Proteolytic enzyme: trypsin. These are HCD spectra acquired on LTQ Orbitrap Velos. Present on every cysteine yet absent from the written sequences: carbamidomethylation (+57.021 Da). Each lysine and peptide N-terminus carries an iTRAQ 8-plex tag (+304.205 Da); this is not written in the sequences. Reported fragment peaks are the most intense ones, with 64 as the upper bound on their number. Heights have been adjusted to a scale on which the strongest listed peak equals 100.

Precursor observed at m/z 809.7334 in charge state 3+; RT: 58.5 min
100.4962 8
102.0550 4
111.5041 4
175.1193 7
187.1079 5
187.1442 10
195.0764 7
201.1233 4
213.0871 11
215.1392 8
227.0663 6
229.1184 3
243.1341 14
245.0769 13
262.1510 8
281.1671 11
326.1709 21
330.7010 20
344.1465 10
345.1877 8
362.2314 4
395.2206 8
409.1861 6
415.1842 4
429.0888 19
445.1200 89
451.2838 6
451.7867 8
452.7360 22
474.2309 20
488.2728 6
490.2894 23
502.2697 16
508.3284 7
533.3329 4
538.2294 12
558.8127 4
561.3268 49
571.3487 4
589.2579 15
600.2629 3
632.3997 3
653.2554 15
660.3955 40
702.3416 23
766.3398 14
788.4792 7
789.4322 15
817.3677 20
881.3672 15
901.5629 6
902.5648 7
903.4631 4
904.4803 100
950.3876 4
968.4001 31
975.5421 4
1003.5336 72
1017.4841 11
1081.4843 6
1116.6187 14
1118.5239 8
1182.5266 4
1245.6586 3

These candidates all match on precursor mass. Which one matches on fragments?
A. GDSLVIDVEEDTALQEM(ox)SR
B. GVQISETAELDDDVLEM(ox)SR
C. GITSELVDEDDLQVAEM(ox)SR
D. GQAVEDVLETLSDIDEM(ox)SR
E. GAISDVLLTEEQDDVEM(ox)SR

It is D, GQAVEDVLETLSDIDEM(ox)SR. Totals of matched b and y ions: 5 for A, 6 for B, 5 for C, 18 for D and 5 for E.

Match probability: 99%
Matched peaks: {"175.12": "y1", "262.15": "y2", "409.19": "y3", "538.23": "y4", "653.26": "y5", "766.34": "y6", "881.37": "y7", "968.40": "y8", "1081.48": "y9", "1182.53": "y10", "362.23": "b1", "490.29": "b2", "561.33": "b3", "660.40": "b4", "789.43": "b5", "1003.53": "b7", "1116.62": "b8", "1245.66": "b9", "345.19": "y3-CH4SO", "474.23": "y4-CH4SO", "589.26": "y5-CH4SO", "702.34": "y6-CH4SO", "817.37": "y7-CH4SO", "950.39": "y8-H2O", "1017.48": "y9-CH4SO", "1118.52": "y10-CH4SO", "533.33": "a3", "632.40": "a4", "975.54": "a7", "187.14": "int TL-CO", "201.12": "int LS", "215.14": "int TL", "227.07": "int ED-H2O", "229.12": "int VE", "243.13": "int LE", "245.08": "int ED", "344.15": "int VED", "415.18": "int AVED", "102.06": "immonium E"}